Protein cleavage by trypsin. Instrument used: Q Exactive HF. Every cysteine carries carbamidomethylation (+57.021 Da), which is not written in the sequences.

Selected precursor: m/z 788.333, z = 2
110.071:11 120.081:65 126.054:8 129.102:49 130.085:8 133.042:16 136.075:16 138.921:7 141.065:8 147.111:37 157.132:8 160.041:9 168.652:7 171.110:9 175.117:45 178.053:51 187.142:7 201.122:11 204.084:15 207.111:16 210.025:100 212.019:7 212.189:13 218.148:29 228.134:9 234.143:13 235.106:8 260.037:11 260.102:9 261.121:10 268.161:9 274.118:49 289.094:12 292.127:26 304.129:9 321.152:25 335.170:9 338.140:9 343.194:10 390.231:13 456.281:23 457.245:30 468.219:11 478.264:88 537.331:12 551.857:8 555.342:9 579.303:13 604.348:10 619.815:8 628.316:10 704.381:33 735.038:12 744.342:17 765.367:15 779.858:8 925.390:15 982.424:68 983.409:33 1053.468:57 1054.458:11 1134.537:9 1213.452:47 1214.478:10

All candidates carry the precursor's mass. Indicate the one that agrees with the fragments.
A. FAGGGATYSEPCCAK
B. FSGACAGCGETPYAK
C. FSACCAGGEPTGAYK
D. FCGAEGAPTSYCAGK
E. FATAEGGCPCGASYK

B, peptide FSGACAGCGETPYAK. Matched b and y ions per candidate: 2 for A, 9 for B, 3 for C, 1 for D and 1 for E.

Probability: 99%
Explained peaks: Imm-F 120.081; y1-H2O 129.102; y1-NH3 130.085; Imm-C(cam) 133.042; Imm-Y 136.075; y1 147.111; y2-NH3 201.122; a2 207.111; y2 218.148; b2 235.106; b3-H2O 274.118; int. GAC 289.094; b3 292.127; y4 478.264; y5 579.303; y7 765.367; y8 925.390; y9 982.424; y10 1053.468